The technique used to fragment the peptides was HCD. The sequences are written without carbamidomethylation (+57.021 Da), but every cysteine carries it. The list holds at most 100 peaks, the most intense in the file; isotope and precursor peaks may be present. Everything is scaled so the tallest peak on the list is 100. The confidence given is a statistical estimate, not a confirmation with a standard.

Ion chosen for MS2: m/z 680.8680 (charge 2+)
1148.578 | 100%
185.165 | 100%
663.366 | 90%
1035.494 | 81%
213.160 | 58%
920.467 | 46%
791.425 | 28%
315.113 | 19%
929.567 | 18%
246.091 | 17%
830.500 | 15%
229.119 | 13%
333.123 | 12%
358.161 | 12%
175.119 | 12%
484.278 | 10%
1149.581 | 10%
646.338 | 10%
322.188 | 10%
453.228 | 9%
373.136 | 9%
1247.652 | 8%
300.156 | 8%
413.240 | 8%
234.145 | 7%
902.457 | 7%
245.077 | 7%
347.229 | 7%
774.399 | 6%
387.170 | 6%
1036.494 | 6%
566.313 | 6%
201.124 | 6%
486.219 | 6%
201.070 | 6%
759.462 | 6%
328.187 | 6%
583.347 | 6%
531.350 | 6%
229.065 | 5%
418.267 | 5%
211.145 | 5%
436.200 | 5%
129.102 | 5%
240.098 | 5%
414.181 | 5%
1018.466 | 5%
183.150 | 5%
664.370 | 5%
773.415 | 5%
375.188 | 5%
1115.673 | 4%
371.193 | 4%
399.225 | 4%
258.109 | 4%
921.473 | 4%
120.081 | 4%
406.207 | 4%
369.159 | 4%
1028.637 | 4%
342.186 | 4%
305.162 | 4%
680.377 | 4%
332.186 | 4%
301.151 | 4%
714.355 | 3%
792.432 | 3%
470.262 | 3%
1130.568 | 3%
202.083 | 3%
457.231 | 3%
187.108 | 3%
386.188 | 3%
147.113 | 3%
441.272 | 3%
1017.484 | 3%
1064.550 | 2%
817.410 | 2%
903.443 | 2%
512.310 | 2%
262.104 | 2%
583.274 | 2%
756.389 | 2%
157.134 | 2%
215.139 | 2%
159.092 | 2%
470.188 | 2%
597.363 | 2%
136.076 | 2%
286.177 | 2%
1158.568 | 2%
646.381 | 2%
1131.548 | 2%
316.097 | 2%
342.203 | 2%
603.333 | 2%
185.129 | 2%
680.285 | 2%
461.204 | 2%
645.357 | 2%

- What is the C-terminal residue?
  Residue: arginine (R).

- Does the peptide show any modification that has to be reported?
  Negative.

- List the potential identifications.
  LVIDEQPLMFR, probability 0.99

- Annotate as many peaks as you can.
  120.081 is imm F | 175.119 is y1 | 183.150 is internal-PL-CO | 185.165 is a2 | 201.124 is internal-ID-CO | 211.145 is internal-PL | 213.160 is b2 | 229.119 is internal-ID | 240.098 is internal-EQ-H2O | 245.077 is internal-DE | 258.109 is internal-EQ | 305.162 is y2-NH3 | 322.188 is y2 | 328.187 is internal-VID | 332.186 is y5^2+ | 342.186 is internal-PLM | 358.161 is internal-IDE | 373.136 is internal-DEQ | 436.200 is y3-NH3 | 441.272 is b4 | 453.228 is y3 | 457.231 is internal-VIDE | 470.188 is internal-DEQP | 486.219 is internal-IDEQ | 566.313 is y4 | 646.338 is y5-NH3 | 663.366 is y5 | 664.370 is y5 iso1 | 774.399 is y6-NH3 | 791.425 is y6 | 792.432 is y6 iso1 | 902.457 is y7-H2O | 903.443 is y7-NH3 | 920.467 is y7 | 921.473 is y7 iso1 | 1017.484 is y8-H2O | 1018.466 is y8-NH3 | 1035.494 is y8 | 1036.494 is y8 iso1 | 1130.568 is y9-H2O | 1131.548 is y9-NH3 | 1148.578 is y9 | 1149.581 is y9 iso1 | 1247.652 is y10

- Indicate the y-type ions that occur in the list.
  y1, y2, y3, y4, y5, y6, y7, y8, y9 and y10.